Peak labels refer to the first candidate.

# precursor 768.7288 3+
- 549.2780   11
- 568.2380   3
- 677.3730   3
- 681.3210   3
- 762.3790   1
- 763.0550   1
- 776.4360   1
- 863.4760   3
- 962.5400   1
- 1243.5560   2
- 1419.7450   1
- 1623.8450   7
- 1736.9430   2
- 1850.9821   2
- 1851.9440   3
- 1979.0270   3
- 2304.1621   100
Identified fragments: 549.2780 -> y5+; 677.3730 -> y6+ +K; 776.4360 -> y7+ +V; 863.4760 -> y8+ +S; 962.5400 -> y9+ +V; 1419.7450 -> y13+; 1623.8450 -> y15+ +GF; 1736.9430 -> y16+ +L; 1850.9821 -> y17+ +N; 1979.0270 -> y18+ +Q; 568.2380 -> b5+; 681.3210 -> b6+ +L; 1243.5560 -> b11+; 763.0550 -> precursor-NH3+++; 2304.1621 -> precursor+
Rank 1: [Gln->pyro-Glu]-QDVQNLGFKDDVVSVKPGYGR - 99%
Elemental formula: C102H158N28O33; Explained intensity: 97%; Bond coverage: 11 of 20; Source protein: Large ribosomal subunit protein bL9 (rplI, A5FE75); Location: 7-27; Observed mass: 2303.165 Da; Residues the ladder does not order: Q1-V3, G7-F8, K9-D11, P17-R21

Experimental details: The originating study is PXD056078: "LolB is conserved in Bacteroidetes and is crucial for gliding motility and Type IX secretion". This sample is of Flavobacterium johnsoniae origin. The digest was prepared with trypsin. Recorded on timsTOF Pro.